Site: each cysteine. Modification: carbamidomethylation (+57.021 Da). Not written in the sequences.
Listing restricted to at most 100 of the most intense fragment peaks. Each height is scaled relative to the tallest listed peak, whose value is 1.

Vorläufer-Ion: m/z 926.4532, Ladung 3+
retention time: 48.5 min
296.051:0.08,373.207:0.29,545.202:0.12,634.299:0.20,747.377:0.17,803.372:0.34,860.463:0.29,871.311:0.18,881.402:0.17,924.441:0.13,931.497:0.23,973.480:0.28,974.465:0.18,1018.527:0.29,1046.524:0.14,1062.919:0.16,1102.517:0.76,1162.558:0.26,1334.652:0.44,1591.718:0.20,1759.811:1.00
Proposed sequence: EHNGPVLIASPAGGM(+15.99)DIEAVAEETPEK
Posterior probability: 0.90
Modifications: oxidation on M15
Precursor mass error: +5.5 ppm
Cleavages seen: 10 of 26
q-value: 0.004
Neutral mass: 2776.338 Da
Stretches of unproven order: E1-V6, P11-A12, G13-I17, A19-V20, A21-T24, P25-K27
Peak assignments:
ion	m/z
y3	373.207
internal PAGGM(+15.99)D	545.202
b6	634.299
b7	747.377
y7	803.372
b8	860.463
b9	931.497
y9	973.480
b10	1018.527
y10	1102.517
y15	1591.718
y17	1759.811

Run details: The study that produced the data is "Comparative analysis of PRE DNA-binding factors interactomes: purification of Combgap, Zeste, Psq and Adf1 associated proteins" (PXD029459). The specimen is from Drosophila melanogaster. Experimental condition: strain: S2 cells; material: nuclear extract; extract: immunoprecipitation eluate. Peptides were generated by digestion with trypsin. Data were collected on Orbitrap Fusion Lumos.